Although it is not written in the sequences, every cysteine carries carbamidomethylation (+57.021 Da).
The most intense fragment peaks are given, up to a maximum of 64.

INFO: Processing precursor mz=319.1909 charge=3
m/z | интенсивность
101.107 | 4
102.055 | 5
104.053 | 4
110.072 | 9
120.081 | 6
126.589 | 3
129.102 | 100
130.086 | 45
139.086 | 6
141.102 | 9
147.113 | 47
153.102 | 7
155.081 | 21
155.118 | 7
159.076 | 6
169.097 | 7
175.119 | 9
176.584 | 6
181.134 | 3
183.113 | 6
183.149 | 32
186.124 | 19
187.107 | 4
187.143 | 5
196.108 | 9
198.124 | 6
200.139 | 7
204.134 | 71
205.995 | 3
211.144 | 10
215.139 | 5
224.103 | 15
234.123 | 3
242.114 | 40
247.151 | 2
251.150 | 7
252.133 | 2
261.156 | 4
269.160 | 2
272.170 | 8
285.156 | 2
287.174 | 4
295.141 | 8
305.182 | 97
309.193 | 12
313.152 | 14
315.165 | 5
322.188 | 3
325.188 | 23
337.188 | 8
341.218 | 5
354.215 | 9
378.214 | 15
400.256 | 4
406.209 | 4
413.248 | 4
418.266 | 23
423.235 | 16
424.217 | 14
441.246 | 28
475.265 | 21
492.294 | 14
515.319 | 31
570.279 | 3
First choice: KAPGSPITGK, 99%
Modified residues: none; Formula: C42H74N12O13; Calculated monoisotopic mass: 954.5498 Da; Precursor mass error: +1.1 ppm; Explained intensity: 75%; Backbone bonds with an ion: 7 of 9; From protein: Phosphate acetyltransferase (pta, A0A0B7GS72); Location: 261-270; Measured neutral mass: 954.551 Da
Peak identities: a1 = 101.107; y1-18 = 129.102; y1-17 = 130.086; y1 = 147.113; PG internal = 155.081; TG internal = 159.076; b4-17^2+ = 169.097; b2-17 = 183.113; PI-28 internal = 183.149; y2-18 = 186.124; y2-17 = 187.107; IT-28 internal = 187.143; b2 = 200.139; y2 = 204.134; PI internal = 211.144; IT internal = 215.139; PGS-18 internal = 224.103; PGS internal = 242.114; y3-18 = 287.174; y3 = 305.182; APGS internal = 313.152; b4-17 = 337.188; b4 = 354.215; y4-18 = 400.256; a5 = 413.248; y4 = 418.266; b5-18 = 423.235; b5-17 = 424.217; b5 = 441.246; y5 = 515.319

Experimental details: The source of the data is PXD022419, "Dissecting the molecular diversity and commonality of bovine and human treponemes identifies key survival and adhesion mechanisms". Conditions of this sample: material: cell pellet. Protease: trypsin. The experiment used Q Exactive as its mass spectrometer.